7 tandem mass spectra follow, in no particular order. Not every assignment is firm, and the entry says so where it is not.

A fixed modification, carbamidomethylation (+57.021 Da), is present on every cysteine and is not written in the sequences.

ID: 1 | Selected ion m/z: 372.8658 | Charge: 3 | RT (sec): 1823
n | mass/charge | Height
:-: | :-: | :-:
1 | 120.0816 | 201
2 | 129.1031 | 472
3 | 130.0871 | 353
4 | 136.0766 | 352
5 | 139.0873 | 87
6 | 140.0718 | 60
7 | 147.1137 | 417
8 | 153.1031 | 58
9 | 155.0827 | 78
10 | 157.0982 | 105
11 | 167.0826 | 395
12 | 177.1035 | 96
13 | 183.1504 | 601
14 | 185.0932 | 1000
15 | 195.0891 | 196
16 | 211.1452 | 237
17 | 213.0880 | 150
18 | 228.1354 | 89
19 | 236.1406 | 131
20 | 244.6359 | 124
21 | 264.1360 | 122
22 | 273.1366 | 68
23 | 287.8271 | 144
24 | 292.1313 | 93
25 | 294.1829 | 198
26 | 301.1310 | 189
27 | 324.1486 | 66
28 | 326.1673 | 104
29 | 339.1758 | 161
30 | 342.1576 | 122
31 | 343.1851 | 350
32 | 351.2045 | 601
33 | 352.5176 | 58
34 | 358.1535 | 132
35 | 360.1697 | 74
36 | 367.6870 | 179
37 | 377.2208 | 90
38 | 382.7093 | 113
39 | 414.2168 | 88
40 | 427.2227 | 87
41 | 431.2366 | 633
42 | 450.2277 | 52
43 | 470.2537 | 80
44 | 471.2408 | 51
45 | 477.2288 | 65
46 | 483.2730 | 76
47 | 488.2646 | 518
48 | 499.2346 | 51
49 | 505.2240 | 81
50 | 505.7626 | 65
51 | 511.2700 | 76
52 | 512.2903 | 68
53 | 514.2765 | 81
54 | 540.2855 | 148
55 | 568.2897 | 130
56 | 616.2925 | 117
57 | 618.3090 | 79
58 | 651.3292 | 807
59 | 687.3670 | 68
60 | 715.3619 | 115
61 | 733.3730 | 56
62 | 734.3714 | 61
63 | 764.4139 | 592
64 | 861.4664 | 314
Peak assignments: 147.11: y1 +K | 294.18: y2 +F | 351.20: y3 +G | 488.26: y4 +H | 244.64: y4^2 | 651.33: y5 +Y | 326.17: y5^2 | 764.41: y6 +L | 382.71: y6^2 | 861.47: y7 +P | 431.24: y7^2 | 287.83: y7^3 | 155.08: b2 +AT[-18.0106] | 129.10: y1-H2O | 130.09: y1-NH3 | 470.25: y4-H2O | 471.24: y4-NH3 | 514.28: y9-H2O^2 | 228.14: a3 | 157.10: int(T[-18.0106]T-CO) | 167.08: int(T[-18.0106]T-H2O) | 183.15: int(PL-CO) | 185.09: int(T[-18.0106]T) | 195.09: int(HG) | 211.15: int(PL) | 273.14: int(YH-CO) | 301.13: int(YH) | 342.16: int(HGF) | 358.15: int(YHG) | 414.22: int(LYH) | 505.22: int(YHGF) | 511.27: int(PLYH) | 568.29: int(PLYHG) | 715.36: int(PLYHGF) | 120.08: imm. F | 136.08: imm. Y
Sequence: AT[-18.0106]TPLYHGFK
Reliability: low, 55%
Other candidates: ATT[-18.0106]PLYHGFK - very low, 35%
Precursor neutral mass: 1115.576 Da

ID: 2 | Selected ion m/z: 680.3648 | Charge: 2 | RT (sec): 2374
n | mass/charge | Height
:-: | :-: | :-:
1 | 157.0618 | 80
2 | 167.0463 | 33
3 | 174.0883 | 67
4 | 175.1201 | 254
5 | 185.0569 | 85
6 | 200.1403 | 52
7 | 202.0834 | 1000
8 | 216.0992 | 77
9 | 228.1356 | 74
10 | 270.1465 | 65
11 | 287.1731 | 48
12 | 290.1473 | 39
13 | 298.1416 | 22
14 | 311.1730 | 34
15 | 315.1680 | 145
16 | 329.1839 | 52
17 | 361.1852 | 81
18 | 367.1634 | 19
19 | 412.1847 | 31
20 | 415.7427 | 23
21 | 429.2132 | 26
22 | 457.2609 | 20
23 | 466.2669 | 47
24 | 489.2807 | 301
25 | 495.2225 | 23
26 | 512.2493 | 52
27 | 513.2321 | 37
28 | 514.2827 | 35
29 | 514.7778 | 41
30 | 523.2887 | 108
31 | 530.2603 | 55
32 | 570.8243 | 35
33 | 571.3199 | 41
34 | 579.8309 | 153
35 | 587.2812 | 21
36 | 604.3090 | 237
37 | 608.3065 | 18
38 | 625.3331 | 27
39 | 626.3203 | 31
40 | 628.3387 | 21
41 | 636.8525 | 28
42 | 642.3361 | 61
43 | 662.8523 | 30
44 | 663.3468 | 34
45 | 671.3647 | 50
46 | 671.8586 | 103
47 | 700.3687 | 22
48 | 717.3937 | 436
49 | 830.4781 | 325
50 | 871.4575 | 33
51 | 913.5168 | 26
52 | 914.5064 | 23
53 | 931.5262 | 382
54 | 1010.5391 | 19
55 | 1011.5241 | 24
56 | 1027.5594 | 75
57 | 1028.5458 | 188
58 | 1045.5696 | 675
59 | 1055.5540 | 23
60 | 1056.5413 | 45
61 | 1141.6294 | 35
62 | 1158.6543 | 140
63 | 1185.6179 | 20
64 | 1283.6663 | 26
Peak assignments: 175.12: y1 +R | 290.15: y2 +D | 361.19: y3 +A | 489.28: y4 +K | 604.31: y5 +D | 717.39: y6 +L | 830.48: y7 +L | 415.74: y7^2 | 931.53: y8 +T | 466.27: y8^2 | 1045.57: y9 +N | 523.29: y9^2 | 1158.65: y10 +I | 579.83: y10^2 | 636.85: y11^2 +N | 202.08: b2 +SN | 315.17: b3 +I | 429.21: b4 +N | 530.26: b5 +T | 871.46: b8 +LLD | 1185.62: b11 +KAD | 587.28: y5-NH3 | 700.37: y6-NH3 | 913.52: y8-H2O | 914.51: y8-NH3 | 457.26: y8-H2O^2 | 1027.56: y9-H2O | 1028.55: y9-NH3 | 514.28: y9-H2O^2 | 514.78: y9-NH3^2 | 1141.63: y10-NH3 | 570.82: y10-H2O^2 | 571.32: y10-NH3^2 | 628.34: y11-NH3^2 | 185.06: b2-NH3 | 298.14: b3-NH3 | 412.18: b4-NH3 | 512.25: b5-H2O | 513.23: b5-NH3 | 625.33: b6-H2O | 626.32: b6-NH3 | 174.09: a2 | 287.17: a3 | 671.36: parent-H2O^2 | 671.86: parent-NH3^2 | 200.14: int(KA) | 216.10: int(NT) | 228.14: int(NI) | 311.17: int(INT-H2O) | 329.18: int(INT)
Sequence: SNINTLLDKADR
Reliability: high, 99%
Error: -0.3 ppm; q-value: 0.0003; Precursor neutral mass: 1358.715 Da

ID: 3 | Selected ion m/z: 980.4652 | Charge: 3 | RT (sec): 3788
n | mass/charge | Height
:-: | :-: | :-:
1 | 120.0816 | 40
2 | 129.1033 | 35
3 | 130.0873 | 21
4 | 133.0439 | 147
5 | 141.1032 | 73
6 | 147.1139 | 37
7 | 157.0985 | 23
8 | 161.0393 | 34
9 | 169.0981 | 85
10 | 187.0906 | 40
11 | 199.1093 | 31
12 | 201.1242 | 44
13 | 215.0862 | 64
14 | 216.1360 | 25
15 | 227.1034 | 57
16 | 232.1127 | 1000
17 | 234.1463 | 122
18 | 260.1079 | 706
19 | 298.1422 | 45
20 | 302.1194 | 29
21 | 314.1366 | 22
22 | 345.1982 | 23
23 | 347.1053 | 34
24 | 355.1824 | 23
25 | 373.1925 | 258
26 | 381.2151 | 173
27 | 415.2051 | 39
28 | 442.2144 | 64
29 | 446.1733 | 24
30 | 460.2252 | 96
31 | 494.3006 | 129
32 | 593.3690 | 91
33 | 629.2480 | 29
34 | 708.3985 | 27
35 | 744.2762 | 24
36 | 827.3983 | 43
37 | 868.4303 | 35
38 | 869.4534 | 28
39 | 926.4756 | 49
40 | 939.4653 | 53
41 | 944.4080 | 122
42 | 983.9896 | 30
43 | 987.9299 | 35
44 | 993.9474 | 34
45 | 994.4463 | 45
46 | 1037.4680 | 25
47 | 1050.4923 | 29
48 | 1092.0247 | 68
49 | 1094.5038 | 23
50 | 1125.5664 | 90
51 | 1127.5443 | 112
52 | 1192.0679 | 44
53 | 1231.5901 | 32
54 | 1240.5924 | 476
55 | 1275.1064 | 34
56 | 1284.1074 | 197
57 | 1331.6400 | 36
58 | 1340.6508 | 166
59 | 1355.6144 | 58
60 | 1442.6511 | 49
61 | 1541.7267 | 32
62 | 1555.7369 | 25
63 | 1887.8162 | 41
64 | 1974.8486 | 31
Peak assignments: 147.11: y1 +K | 234.15: y2 +S | 381.22: y3 +F | 494.30: y4 +L | 593.37: y5 +V | 708.40: y6 +D | 868.43: y7 +C | 939.47: y8 +A | 1125.57: y10 +SV | 1240.59: y11 +D | 926.48: y16^2 | 983.99: y17^2 +D | 1092.02: y19^2 +SE | 1127.54: y20^2 +A | 1192.07: y21^2 +E | 1284.11: y23^2 +SP | 1340.65: y24^2 +L | 260.11: b2 +CV | 373.19: b3 +L | 460.23: b4 +S | 129.10: y1-H2O | 130.09: y1-NH3 | 216.14: y2-H2O | 1231.59: y22-H2O^2 | 1275.11: y23-H2O^2 | 1331.64: y24-H2O^2 | 355.18: b3-H2O | 442.21: b4-H2O | 133.04: a1 | 232.11: a2 | 345.20: a3 | 199.11: int(PE-CO) | 201.12: int(LS) | 227.10: int(PE) | 298.14: int(PEA) | 314.14: int(SPE) | 347.11: int(ACD) | 446.17: int(VACD) | 629.25: int(PEASED) | 120.08: imm. F
Sequence: CVLSPEASEDDLNRLDSVACDVLFSK
Reliability: high, 99%
Error: +1.7 ppm; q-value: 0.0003; Precursor neutral mass: 2938.374 Da

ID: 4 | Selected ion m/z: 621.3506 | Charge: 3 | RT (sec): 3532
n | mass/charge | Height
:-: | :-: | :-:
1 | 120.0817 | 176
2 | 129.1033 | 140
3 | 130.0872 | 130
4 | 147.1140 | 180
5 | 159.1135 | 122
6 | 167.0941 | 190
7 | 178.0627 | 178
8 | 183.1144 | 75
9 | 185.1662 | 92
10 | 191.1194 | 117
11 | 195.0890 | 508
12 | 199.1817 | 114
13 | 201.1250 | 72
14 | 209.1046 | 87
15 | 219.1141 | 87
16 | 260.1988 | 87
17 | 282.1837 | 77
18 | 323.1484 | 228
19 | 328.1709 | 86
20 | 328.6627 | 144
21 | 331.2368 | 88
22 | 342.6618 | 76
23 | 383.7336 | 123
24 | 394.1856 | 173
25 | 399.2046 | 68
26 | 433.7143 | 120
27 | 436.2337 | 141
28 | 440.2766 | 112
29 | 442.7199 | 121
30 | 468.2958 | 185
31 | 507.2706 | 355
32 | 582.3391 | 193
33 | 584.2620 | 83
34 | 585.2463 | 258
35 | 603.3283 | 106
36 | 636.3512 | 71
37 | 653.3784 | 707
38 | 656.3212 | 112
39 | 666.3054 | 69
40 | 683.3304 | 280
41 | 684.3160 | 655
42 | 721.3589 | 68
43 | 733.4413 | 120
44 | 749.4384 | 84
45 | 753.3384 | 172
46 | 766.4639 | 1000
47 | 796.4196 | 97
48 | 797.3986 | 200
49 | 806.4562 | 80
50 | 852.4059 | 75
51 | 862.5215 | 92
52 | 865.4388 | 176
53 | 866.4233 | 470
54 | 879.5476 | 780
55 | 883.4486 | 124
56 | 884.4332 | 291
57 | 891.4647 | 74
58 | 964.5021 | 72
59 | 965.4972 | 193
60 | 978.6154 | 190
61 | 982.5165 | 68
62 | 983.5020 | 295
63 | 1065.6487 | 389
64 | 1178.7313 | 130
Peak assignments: 147.11: y1 +K | 260.20: y2 +I | 331.24: y3 +A | 468.30: y4 +H | 582.34: y5 +N | 653.38: y6 +A | 766.46: y7 +L | 383.73: y7^2 | 879.55: y8 +I | 440.28: y8^2 | 978.62: y9 +V | 1065.65: y10 +S | 1178.73: y11 +L | 195.09: b2 +GH | 585.25: b6 | 684.32: b7 +V | 342.66: b7^2 | 797.40: b8 +L | 399.20: b8^2 | 884.43: b9 +S | 442.72: b9^2 | 983.50: b10 +V | 129.10: y1-H2O | 130.09: y1-NH3 | 636.35: y6-NH3 | 749.44: y7-NH3 | 862.52: y8-NH3 | 666.31: b7-H2O | 866.42: b9-H2O | 433.71: b9-H2O^2 | 965.50: b10-H2O | 167.09: a2 | 656.32: a7 | 183.11: int(LS-H2O) | 201.13: int(LS) | 209.10: int(HA) | 323.15: int(ANH) | 394.19: int(ANHA) | 436.23: int(LANH) | 120.08: imm. F
Sequence: GHQ[+0.9840]GFGVLSVILANHAIK
Reliability: very low, 35%
Other candidates: GHQGFGVLSVILANHAIK picked at isotope +1 - very low, 10%; another sequence or form - low, 55%
Precursor neutral mass: 1861.030 Da

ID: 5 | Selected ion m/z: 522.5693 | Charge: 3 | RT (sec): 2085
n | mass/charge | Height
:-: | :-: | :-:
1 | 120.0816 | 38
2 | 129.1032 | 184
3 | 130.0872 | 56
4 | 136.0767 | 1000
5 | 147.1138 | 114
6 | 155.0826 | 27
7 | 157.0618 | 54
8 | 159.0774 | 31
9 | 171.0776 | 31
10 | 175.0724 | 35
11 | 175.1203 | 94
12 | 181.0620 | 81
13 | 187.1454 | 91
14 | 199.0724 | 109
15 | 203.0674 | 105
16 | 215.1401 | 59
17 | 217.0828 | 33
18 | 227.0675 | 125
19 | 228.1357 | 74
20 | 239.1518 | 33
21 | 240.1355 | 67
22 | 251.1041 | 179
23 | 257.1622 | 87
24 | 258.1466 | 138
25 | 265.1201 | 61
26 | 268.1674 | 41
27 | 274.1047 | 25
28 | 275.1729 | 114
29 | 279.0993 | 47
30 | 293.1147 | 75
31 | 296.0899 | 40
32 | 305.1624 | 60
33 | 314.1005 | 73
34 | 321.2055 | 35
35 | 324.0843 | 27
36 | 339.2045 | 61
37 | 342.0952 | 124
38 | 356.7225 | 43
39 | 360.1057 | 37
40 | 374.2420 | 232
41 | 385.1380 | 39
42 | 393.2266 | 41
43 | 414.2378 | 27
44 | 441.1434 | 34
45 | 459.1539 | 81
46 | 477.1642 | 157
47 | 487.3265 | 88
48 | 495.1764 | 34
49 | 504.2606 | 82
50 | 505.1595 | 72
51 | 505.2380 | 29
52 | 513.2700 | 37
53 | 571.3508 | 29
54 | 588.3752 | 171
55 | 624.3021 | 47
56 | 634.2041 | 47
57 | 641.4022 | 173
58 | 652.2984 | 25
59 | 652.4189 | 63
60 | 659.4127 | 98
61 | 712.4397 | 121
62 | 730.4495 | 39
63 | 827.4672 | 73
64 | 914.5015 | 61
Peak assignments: nothing assigned
Sequence: not identified
Precursor neutral mass: 1564.686 Da

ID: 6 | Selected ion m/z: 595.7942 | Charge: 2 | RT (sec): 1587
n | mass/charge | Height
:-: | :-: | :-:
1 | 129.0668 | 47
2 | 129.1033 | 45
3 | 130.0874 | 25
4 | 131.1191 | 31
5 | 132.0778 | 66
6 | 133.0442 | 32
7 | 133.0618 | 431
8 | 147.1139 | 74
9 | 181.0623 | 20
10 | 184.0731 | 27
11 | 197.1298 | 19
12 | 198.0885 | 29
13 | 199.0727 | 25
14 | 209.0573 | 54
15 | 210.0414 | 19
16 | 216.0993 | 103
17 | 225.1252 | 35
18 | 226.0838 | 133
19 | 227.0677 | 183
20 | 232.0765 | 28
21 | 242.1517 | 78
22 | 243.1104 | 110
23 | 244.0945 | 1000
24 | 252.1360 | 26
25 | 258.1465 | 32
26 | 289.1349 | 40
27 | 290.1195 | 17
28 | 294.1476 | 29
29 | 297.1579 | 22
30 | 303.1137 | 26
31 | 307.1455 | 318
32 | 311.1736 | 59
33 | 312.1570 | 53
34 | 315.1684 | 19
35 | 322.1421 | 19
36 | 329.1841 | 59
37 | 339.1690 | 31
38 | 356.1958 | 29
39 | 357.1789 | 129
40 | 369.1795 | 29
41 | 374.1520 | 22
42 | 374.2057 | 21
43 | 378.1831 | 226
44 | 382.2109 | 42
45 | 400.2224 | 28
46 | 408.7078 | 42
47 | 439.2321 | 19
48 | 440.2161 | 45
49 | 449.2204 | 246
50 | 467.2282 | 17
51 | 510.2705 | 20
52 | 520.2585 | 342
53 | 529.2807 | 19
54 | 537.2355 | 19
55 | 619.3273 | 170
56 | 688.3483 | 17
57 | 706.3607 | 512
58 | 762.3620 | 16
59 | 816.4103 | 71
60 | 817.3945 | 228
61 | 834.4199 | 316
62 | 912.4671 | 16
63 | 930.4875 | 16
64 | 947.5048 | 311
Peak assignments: 147.11: y1 +K | 307.15: y2 +C | 378.18: y3 +A | 449.22: y4 +A | 520.26: y5 +A | 619.33: y6 +V | 706.36: y7 +S | 834.42: y8 +Q | 947.50: y9 +L | 244.09: b2 +N[+0.9840]Q | 357.18: b3 +L | 129.10: y1-H2O | 130.09: y1-NH3 | 289.13: y2-H2O | 290.12: y2-NH3 | 688.35: y7-H2O | 816.41: y8-H2O | 817.39: y8-NH3 | 408.71: y8-H2O^2 | 529.28: y10-H2O^2 | 226.08: b2-H2O | 227.07: b2-NH3 | 339.17: b3-H2O | 467.23: b4-H2O | 216.10: a2 | 329.18: a3 | 232.08: int(AC) | 242.15: int(QL) | 258.15: int(SVA) | 297.16: int(QSV-H2O) | 303.11: int(AAC) | 315.17: int(QSV) | 374.15: int(AAAC) | 133.04: imm. C(cam)
Sequence: N[+0.9840]QLQSVAAACK
Reliability: fairly high, 95%
Error: -1.9 ppm; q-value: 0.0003; Precursor neutral mass: 1189.574 Da

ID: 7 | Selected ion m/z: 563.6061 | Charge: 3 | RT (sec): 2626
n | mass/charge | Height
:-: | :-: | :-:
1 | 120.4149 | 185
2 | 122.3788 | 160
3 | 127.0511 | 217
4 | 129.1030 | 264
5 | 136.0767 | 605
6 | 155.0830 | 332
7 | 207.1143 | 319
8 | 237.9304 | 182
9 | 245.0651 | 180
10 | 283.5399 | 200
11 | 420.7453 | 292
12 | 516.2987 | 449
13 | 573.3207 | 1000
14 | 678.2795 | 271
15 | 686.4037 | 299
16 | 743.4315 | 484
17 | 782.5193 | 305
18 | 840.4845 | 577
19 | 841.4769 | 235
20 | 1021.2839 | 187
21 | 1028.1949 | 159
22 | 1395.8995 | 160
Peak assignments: 516.30: y4 | 573.32: y5 +G | 686.40: y6 +I | 743.43: y7 +G | 840.48: y8 +P | 420.75: y8^2 | 155.08: int(PG) | 678.28: int(PYSSNE) | 136.08: imm. Y
Sequence: GNPYSSNEPGIGPLMR
Reliability: fairly high, 90%
Error: -1.4 ppm; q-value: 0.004; Precursor neutral mass: 1687.796 Da

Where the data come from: Digestion enzyme: trypsin. For these measurements the instrument was Orbitrap Exploris 480 and fragmentation was done by HCD.